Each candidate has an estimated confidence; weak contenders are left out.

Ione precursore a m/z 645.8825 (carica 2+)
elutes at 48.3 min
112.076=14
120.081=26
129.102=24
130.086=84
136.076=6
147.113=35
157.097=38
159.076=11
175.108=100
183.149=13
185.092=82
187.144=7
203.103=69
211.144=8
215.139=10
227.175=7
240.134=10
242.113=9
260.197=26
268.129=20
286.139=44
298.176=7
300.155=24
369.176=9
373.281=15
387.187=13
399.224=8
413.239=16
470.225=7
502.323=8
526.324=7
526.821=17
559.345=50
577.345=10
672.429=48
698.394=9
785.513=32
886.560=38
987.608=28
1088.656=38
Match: TTTTTLIGEILK 99%
Modifications: none; Formula: C57H103N13O20; Error: +4.8 ppm; Intensity explained: 78%; Backbone bonds with an ion: 10 of 11; Protein match: UDP-N-acetylmuramoylalanine--D-glutamate ligase (murD, F4LT15); Location: 136-147; Precursor neutral mass: 1289.750 Da
Ions assigned:
112.076=14 [unassigned]
120.081=26 [unassigned]
129.102=24 [y1-H2O]
130.086=84 [y1-NH3]
136.076=6 [unassigned]
147.113=35 [y1]
157.097=38 [unassigned]
159.076=11 [unassigned]
175.108=100 [a2]
183.149=13 [unassigned]
185.092=82 [b2-H2O]
187.144=7 [internal-TL-CO]
203.103=69 [b2]
211.144=8 [unassigned]
215.139=10 [internal-TL]
227.175=7 [internal-LI]
240.134=10 [unassigned]
242.113=9 [unassigned]
260.197=26 [y2]
268.129=20 [unassigned]
286.139=44 [b3-H2O]
298.176=7 [unassigned]
300.155=24 [internal-IGE]
369.176=9 [unassigned]
373.281=15 [y3]
387.187=13 [b4-H2O]
399.224=8 [unassigned]
413.239=16 [internal-LIGE]
470.225=7 [unassigned]
502.323=8 [y4]
526.324=7 [unassigned]
526.821=17 [unassigned]
559.345=50 [y5]
577.345=10 [unassigned]
672.429=48 [y6]
698.394=9 [unassigned]
785.513=32 [y7]
886.560=38 [y8]
987.608=28 [y9]
1088.656=38 [y10]

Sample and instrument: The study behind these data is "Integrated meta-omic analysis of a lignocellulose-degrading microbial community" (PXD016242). Experimental condition: organism: SEM1b microbial consortium (Ruminiclostridium thermocellum, Coprothermobacter proteolyticus, Methanothermobacter thermautotrophicus and others); material: cells from culture; medium: spruce cellulose medium; time: 23 h. The digesting enzyme was trypsin. The instrument was Q Exactive, and the fragmentation method was HCD.